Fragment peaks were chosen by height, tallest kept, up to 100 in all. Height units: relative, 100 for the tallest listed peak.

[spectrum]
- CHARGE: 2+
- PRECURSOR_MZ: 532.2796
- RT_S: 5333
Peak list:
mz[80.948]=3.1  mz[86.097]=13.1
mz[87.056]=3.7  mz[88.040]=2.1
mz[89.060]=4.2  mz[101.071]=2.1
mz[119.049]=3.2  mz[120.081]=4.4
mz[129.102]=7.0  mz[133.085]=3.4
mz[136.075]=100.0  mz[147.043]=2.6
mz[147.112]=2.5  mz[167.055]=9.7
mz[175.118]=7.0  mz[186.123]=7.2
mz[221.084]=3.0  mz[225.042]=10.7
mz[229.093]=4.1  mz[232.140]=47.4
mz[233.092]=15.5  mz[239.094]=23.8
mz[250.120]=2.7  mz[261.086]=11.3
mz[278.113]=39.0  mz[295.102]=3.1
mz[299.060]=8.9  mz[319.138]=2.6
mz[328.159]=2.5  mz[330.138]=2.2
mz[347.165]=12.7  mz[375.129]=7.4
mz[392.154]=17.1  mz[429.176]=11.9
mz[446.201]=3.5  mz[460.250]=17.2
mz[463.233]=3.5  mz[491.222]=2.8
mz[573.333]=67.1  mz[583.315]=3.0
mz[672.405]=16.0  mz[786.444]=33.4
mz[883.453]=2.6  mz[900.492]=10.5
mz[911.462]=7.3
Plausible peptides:
1) YNNVLLDGR (confidence 0.99)
Modified residues: none
Precursor mass error: -1.1 ppm
Share of listed intensity explained: 74%
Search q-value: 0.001
Order not shown by the fragments: none
Ions assigned:
- 86.097: immonium L/I
- 87.056: immonium N
- 88.040: immonium D
- 136.075: immonium Y
- 175.118: y1
- 229.093: int. NN
- 232.140: y2
- 250.120: a2
- 261.086: b2-NH3
- 278.113: b2
- 328.159: int. NNV
- 330.138: y3-NH3
- 347.165: y3
- 375.129: b3-NH3
- 392.154: b3
- 460.250: y4
- 491.222: b4
- 573.333: y5
- 672.405: y6
- 786.444: y7
- 883.453: y8-NH3
- 900.492: y8

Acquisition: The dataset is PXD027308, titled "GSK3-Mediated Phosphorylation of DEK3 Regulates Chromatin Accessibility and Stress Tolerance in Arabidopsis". The sample material stems from Arabidopsis thaliana. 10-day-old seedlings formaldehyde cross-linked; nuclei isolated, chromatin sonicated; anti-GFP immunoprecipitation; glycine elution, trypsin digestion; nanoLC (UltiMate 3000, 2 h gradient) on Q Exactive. Recorded for this sample: material: seedling nuclei; time: 10 days old; genotype: DEK3 T313A-GFP (phospho-null); treatment: GFP immunoprecipitation; extract: anti-GFP pull-down of cross-linked nuclear extract. Digestion enzyme: trypsin. Fragmentation by HCD; spectra measured on Q Exactive.